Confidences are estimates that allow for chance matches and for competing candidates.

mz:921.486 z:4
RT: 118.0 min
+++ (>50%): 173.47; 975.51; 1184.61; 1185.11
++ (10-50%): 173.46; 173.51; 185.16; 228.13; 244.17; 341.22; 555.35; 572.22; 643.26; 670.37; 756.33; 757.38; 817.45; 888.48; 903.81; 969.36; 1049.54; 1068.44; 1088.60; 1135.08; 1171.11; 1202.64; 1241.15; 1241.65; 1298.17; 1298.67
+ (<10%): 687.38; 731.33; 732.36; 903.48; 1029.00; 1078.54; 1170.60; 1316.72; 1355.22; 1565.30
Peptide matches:
1. LVQFQAPHLTGPHLGLESGN[Deamidated]GGGVINLSAFDPTLPK (probable)
Molecular formula: C167H260N44O50
Explained intensity: 72%
Bonds covered: 13 of 35
Neutral mass: 3681.915 Da
Residues the ladder does not order: L1-Q3, F4-A6, P7-N20, P32-L34, P35-K36
Fragment ions: a2 (185.16), internal VQ (228.13), y2 (244.17), b3 (341.22), y5 (555.35), y6 (670.37), b6 (687.38), y7 (817.45), y8 (888.48), b27³⁺ (903.48), b27³⁺+i (903.81), y9 (975.51), b20²⁺ (1049.54), y10 (1088.60), b23²⁺ (1135.08), b24²⁺ (1184.61), b24²⁺+i (1185.11), y11 (1202.64), b25²⁺ (1241.15), b25²⁺+i (1241.65), b26²⁺ (1298.17), b26²⁺+i (1298.67)

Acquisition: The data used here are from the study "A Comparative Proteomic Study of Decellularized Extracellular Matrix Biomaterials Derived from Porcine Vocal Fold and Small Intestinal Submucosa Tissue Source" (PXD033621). The origin of the sample is Sus scrofa. Recorded for this sample: material: vocal fold; treatment: native (not decellularized). Protease used: trypsin. Instrument: Orbitrap Fusion.